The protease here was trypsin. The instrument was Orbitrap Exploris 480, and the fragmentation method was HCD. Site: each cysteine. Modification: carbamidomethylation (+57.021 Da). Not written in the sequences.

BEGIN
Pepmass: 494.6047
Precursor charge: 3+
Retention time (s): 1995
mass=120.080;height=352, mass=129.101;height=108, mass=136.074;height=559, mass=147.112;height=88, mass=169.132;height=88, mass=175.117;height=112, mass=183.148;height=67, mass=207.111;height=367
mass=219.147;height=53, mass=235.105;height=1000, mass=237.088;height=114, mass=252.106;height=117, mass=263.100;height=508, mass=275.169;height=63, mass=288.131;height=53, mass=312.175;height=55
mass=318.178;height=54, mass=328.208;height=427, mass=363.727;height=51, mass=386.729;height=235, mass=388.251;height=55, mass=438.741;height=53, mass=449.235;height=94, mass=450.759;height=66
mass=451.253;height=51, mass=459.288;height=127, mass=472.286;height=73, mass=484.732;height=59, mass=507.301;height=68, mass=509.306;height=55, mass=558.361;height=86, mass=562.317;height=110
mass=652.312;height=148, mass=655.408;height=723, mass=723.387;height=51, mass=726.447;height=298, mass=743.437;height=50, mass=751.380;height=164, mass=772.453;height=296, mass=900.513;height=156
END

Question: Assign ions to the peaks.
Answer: 175.117 y1 | 312.175 y2 | 449.235 y3 | 562.317 y4 | 772.453 y6 | 386.729 y6++ | 900.513 y8 | 450.759 y8++ | 507.301 y9++ | 235.105 b2 | 207.111 a2 | 318.178 FLG internal | 120.080 imm. F | 136.074 imm. Y

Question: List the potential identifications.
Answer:
1. YASFLGAPIIHHR (0.99)

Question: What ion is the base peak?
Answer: Peak m/z 235.105 -> b2: the first 2 residues (YA), charge 1+.